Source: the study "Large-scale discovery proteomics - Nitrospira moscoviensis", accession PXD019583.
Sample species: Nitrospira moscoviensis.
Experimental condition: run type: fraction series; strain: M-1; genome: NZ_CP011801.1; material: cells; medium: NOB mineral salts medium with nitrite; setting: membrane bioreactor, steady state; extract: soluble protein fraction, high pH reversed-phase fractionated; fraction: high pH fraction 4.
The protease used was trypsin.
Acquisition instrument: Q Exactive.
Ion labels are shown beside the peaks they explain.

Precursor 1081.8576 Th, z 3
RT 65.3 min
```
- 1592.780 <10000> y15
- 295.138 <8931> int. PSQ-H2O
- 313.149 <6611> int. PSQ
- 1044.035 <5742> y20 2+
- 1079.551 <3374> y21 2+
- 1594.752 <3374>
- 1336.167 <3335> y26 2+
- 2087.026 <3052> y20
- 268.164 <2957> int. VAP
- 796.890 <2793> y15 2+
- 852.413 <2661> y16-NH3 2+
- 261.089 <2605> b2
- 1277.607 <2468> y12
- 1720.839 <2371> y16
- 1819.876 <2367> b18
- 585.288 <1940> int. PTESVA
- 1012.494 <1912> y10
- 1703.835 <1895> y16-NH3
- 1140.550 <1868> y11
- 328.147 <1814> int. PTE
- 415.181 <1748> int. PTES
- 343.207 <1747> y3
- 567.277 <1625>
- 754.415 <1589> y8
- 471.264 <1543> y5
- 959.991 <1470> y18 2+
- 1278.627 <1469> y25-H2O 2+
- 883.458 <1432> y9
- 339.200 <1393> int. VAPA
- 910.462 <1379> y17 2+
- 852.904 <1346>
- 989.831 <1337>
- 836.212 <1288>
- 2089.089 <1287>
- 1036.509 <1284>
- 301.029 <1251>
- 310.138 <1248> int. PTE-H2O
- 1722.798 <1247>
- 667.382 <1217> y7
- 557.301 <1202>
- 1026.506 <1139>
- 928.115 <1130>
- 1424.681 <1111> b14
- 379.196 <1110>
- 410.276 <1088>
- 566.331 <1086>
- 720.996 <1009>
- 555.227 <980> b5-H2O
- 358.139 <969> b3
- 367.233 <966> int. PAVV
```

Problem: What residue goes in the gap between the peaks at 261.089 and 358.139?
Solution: Observed 97.050, residue mass 97.053, matched to proline (P).

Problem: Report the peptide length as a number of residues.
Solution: Length: 31 residues.

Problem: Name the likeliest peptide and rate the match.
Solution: MEPSQPTESVAPAVVQPAFHQEESPVGAPAR
Match confidence: 99%